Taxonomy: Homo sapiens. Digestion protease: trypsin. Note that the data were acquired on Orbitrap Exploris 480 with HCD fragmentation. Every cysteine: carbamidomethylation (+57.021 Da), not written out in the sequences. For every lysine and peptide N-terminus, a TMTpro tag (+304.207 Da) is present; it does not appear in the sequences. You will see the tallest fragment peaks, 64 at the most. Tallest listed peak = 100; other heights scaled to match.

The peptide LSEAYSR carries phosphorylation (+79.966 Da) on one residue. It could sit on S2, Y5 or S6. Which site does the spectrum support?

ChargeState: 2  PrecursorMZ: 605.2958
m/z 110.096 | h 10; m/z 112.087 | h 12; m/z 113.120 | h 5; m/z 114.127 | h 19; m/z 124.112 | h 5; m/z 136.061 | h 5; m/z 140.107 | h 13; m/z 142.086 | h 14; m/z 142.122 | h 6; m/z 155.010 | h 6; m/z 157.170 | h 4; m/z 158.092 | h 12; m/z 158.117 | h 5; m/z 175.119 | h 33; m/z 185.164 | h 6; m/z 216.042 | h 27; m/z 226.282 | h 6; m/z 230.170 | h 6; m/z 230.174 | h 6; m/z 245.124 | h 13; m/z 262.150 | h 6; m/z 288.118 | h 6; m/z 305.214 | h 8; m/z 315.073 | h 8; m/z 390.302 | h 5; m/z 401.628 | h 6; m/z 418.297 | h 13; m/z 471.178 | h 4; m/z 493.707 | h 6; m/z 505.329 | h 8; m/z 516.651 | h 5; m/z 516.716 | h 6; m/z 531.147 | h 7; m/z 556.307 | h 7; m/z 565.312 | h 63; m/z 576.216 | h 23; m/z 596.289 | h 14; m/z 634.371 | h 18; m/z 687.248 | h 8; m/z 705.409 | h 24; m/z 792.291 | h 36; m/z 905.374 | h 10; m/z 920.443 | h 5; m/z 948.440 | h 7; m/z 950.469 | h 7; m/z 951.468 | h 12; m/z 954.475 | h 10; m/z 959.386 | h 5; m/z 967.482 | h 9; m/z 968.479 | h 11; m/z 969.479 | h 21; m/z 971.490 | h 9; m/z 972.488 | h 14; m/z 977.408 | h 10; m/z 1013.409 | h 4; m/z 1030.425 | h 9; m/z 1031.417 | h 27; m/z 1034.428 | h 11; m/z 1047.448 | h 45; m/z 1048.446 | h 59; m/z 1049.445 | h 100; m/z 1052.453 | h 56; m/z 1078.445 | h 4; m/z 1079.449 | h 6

Supporting ion data: y2 at 262.150 and b5 at 948.440. Fit: Y5, not S6. The site that agrees with y4 at 576.216, b3 at 634.371 and b4 at 705.409 is Y5 and not S2. With the modification at Y5, the peptide reads LSEAY(ph)SR.

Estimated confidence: very high
Marked peaks: 175.12 [y1]; 262.15 [y2]; 576.22 [y4]; 792.29 [y6]; 418.30 [b1]; 505.33 [b2]; 634.37 [b3]; 705.41 [b4]; 948.44 [b5]; 158.09 [y1-NH3]; 245.12 [y2-NH3]; 687.25 [y5-H2O]; 390.30 [a1]; 920.44 [a5]; 556.31 [precursor-H3PO4++]; 596.29 [precursor-H2O++]; 288.12 [SEA internal]; 531.15 [SEAY(ph) internal]; 112.09 [imm R-NH3]; 216.04 [imm Y(ph)]; 305.21 [whole tag]